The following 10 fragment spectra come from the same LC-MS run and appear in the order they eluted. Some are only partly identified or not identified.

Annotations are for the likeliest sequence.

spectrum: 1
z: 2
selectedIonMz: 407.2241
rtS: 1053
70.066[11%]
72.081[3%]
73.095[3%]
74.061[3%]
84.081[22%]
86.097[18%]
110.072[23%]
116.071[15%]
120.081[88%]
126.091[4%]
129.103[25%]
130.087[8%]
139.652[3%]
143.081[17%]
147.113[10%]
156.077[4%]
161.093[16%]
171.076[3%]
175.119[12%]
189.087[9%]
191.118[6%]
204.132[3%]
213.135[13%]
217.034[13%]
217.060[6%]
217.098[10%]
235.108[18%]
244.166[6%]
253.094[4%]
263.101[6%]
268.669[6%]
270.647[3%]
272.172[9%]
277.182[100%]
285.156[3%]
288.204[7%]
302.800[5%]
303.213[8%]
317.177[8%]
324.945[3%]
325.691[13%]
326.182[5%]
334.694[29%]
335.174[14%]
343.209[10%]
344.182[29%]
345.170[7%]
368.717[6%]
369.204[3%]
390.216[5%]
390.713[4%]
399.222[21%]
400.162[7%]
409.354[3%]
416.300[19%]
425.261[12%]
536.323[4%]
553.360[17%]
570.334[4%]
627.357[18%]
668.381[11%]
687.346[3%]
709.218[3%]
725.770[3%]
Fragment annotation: nothing assigned
Interpretation: no confident match

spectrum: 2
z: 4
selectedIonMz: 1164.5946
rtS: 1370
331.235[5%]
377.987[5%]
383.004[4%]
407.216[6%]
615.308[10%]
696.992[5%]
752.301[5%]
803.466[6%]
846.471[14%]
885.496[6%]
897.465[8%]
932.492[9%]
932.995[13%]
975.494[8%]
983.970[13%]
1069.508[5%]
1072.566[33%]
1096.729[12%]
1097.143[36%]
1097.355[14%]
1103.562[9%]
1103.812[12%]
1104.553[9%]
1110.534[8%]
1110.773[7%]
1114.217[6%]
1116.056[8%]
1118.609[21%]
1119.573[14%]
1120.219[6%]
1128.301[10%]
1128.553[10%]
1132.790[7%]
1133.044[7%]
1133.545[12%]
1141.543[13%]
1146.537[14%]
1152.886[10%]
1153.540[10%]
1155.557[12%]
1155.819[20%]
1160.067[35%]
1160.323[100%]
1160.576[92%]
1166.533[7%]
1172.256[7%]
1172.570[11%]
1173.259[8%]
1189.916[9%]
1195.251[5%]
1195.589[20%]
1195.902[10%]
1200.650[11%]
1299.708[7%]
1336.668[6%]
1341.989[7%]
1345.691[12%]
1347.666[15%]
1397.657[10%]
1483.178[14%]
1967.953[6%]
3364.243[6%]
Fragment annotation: nothing assigned
Interpretation: not identified

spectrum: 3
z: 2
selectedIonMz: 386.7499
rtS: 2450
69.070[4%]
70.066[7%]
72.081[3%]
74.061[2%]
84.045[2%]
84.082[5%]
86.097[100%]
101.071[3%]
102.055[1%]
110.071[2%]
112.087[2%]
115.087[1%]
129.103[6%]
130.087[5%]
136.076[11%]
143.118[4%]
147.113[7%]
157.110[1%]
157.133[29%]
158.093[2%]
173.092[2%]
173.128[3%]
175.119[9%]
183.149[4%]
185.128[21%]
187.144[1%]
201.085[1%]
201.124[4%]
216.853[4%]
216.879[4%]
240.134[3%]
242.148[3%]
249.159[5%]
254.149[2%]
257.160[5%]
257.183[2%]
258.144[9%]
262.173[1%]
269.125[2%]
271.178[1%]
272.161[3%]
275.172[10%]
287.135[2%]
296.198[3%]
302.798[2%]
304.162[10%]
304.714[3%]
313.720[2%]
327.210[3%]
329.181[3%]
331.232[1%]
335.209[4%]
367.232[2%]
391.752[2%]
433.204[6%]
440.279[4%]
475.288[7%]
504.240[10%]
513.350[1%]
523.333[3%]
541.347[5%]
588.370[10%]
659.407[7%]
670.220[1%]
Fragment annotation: {"imm(L/I)": 86.10, "a(2)": 157.13, "b(2)": 185.13, "y(5)": 588.37, "y(2)": 275.17, "y(2)-NH3": 258.14, "y(1)": 147.11, "y(6)": 659.41, "y(4)": 475.29, "y(1)-H2O": 129.10, "imm(K-NH3)": 84.08, "y(1)-NH3": 130.09, "y(2)-H2O": 257.16, "int LS": 201.12, "int LS-CO": 173.13, "int IQ": 242.15, "int ALS": 272.16, "imm(Q)": 101.07, "int SIQ": 329.18, "imm(Q-NH3)": 84.05, "b(4)-H2O": 367.23, "int ALS-H2O": 254.15}
Interpretation: IALSIQK
P(correct): 85%
Other candidates: other [15%]
Chemical formula: C35H65N9O10

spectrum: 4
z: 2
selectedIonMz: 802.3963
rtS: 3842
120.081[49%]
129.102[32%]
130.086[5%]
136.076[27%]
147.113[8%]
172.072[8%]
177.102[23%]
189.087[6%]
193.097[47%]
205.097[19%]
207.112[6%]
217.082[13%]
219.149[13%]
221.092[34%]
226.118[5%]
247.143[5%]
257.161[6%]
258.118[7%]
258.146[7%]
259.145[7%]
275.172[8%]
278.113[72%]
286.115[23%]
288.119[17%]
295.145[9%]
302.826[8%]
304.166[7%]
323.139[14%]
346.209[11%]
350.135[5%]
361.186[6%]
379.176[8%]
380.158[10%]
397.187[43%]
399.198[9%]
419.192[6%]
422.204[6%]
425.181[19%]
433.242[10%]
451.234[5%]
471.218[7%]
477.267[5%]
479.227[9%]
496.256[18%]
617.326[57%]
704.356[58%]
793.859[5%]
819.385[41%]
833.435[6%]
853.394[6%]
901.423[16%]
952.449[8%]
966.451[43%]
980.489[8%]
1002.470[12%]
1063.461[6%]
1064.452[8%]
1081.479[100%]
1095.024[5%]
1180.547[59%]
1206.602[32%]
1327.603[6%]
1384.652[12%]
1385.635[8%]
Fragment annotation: nothing assigned
Interpretation: unassigned
Part of the spectrum fits: GYGFVDFDSPSSAQK (2+), giving y(1) 147.11, b(2) 221.09, y(2) 275.17, b(3) 278.11, y(3) 346.21, b(4) 425.18, y(4) 433.24, y(6) 617.33, y(7) 704.36, y(8) 819.39, y(9) 966.45, y(10) 1081.48, y(11) 1180.55

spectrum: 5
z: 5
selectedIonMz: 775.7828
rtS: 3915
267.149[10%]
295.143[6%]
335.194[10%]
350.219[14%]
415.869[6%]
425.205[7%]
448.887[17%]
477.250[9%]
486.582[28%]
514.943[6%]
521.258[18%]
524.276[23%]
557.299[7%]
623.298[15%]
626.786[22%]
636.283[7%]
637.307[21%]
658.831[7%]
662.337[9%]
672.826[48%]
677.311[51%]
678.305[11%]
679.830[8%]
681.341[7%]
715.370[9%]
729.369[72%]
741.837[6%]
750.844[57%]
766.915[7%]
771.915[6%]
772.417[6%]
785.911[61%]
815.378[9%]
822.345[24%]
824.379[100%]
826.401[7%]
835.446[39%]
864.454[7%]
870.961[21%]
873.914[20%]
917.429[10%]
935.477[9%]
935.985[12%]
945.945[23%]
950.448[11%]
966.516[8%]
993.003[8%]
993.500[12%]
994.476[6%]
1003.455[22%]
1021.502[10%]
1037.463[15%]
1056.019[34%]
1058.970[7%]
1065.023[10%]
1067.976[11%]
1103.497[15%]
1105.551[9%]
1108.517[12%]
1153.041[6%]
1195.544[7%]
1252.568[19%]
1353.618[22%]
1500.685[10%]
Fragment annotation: nothing assigned
Interpretation: unidentified

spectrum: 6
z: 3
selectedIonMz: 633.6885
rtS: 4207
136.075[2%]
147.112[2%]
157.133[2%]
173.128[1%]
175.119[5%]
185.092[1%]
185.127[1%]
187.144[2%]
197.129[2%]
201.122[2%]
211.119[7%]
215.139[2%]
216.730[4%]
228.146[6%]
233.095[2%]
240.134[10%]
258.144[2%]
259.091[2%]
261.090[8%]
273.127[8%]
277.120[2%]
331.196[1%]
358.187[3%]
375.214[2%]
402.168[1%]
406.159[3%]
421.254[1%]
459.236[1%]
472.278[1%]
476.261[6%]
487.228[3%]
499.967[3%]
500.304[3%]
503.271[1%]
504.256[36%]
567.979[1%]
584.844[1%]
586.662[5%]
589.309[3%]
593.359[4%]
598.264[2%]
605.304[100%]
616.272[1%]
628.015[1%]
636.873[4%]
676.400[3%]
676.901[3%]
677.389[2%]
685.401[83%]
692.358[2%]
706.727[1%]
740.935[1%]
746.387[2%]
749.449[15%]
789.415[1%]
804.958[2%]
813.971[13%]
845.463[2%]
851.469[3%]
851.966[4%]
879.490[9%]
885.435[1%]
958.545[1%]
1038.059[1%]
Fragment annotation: {"y(12)++": 685.40, "y(13)++": 749.45, "y(14)++": 813.97, "y(15)++": 879.49, "b(2)": 273.13, "y(15)+++": 586.66, "y(1)": 175.12, "y(10)++": 593.36, "y(11)++": 636.87, "y(13)+++ iso1": 500.30, "y(13)+++": 499.97, "y(12)-H2O++ iso1": 676.90, "y(12)-H2O++": 676.40, "y(6)-NH3": 746.39, "y(14)-H2O++": 804.96, "y(7)-NH3": 845.46, "y(8)-NH3": 958.55, "b(3)": 402.17, "y(3)": 421.25, "prec-NH3+++": 628.02, "y(13)-NH3++": 740.94, "y(10)-NH3++": 584.84}
Interpretation: [+42.0106]-VMEKPSPLLVGREFVR
P(correct): 99%
Chemical formula: C86H143N23O23S

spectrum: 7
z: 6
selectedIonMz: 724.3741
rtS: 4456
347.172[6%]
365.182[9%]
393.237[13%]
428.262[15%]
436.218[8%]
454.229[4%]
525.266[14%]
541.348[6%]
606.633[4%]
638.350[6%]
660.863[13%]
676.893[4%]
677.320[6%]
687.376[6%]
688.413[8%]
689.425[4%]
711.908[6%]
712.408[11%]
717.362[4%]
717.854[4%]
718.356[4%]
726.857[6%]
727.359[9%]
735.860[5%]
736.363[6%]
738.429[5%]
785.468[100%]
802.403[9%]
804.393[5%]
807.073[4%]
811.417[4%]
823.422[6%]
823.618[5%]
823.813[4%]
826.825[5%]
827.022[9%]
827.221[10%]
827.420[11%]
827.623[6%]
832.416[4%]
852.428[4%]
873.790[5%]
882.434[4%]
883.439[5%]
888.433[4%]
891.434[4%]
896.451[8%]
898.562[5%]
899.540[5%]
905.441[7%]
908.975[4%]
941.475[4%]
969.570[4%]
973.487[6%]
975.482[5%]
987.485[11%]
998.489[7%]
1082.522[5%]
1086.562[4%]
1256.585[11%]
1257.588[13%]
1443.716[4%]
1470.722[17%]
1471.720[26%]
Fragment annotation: nothing assigned
Interpretation: none found
Part of the spectrum fits: TLSSPSNRPSGEASVPPTSAALPFLPVGR (4+), giving y(4) 428.26, y(5) 541.35, y(6) 688.41, y(7) 785.47, b(15) 1470.72

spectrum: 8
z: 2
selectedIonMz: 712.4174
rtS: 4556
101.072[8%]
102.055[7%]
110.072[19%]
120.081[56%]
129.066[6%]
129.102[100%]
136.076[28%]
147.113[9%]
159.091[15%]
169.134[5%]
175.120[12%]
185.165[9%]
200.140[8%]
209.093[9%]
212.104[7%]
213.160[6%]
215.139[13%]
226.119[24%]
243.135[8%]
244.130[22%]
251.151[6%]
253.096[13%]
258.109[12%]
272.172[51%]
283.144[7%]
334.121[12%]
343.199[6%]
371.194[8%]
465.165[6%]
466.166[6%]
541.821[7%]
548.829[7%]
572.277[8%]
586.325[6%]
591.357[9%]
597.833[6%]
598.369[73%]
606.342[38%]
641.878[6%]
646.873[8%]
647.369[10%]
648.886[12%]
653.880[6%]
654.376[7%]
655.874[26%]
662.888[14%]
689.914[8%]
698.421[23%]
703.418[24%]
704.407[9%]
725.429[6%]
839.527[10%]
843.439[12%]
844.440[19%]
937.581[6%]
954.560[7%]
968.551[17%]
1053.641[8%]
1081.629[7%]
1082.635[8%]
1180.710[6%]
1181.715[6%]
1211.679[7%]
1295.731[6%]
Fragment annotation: {"y(1)-H2O": 129.10, "imm(F)": 120.08, "b(2)-H2O": 226.12, "prec-H2O++": 703.42, "b(2)": 244.13, "y(1)": 147.11, "y(10) iso1": 1082.64, "y(10)": 1081.63, "y(11) iso1": 1181.72, "y(12)": 1295.73, "b(3)": 343.20, "y(11)": 1180.71, "y(8)": 937.58}
Interpretation: KDVGSAAFKIFLK
P(correct): 65%
Other candidates: other [35%]

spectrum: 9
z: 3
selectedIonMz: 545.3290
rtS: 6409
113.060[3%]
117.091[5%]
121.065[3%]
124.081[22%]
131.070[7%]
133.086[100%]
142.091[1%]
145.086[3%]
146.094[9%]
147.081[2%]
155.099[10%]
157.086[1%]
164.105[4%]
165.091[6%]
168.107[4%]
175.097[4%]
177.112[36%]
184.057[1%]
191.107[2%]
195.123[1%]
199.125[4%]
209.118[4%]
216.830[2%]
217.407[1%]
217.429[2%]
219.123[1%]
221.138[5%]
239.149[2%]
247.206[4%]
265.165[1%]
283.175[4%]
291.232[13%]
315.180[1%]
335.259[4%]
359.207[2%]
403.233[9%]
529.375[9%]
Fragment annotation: nothing assigned
Interpretation: unassigned

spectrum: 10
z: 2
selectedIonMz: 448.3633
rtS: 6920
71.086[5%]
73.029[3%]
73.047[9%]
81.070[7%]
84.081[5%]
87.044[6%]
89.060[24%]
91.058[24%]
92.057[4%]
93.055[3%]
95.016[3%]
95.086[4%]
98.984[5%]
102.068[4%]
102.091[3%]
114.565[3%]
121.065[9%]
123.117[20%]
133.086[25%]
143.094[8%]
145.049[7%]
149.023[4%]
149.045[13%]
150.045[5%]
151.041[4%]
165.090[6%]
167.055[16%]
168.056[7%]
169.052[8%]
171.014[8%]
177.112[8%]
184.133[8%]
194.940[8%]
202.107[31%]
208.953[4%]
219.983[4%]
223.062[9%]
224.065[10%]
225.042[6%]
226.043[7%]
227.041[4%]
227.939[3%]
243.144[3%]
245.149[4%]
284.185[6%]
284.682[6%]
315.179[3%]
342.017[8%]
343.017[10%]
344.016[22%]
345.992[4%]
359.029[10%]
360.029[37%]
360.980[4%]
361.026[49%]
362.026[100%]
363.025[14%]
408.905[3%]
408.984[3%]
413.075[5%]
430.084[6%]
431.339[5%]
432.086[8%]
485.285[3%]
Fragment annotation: nothing assigned
Interpretation: unknown

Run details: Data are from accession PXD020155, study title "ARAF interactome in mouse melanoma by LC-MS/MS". Organism of origin: Mus musculus. Experimental condition: strain: NRAS-mutated mouse melanoma cells; material: cultured melanoma cells; medium: HAM F-12 with 10% fetal bovine serum; extract: anti-ARAF immunoprecipitation, on-bead tryptic digest. The digestion used trypsin. How were the spectra acquired? On Q Exactive HF-X, using HCD.